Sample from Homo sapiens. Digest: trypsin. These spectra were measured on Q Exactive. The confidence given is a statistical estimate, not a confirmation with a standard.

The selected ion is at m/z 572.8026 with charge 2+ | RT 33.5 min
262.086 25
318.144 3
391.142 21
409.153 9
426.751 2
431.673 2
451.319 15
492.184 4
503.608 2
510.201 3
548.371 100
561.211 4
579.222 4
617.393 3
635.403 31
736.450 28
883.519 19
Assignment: C[+57.0215]TFTSPK[+304.2071] (0.99)
Modified residues: carbamidomethylation on C1 and a TMTpro tag on K7
Molecular formula: C44[13C]7H82N10[15N]2O15S
Calculated monoisotopic mass: 1143.5919 Da
Error: -1.1 ppm
Explained intensity: 95%
Backbone bonds with an ion: 5 of 6
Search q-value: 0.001
Protein match: Protein wntless homolog (WLS, Q5T9L3)
Location: 162-168
Precursor neutral mass: 1143.591 Da
Peak labels:
- b2, 262.09
- b3-H2O, 391.14
- b3, 409.15
- y1, 451.32
- b4-H2O, 492.18
- b4, 510.20
- y2, 548.37
- b5-H2O, 579.22
- y3-H2O, 617.39
- y3, 635.40
- y4, 736.45
- y5, 883.52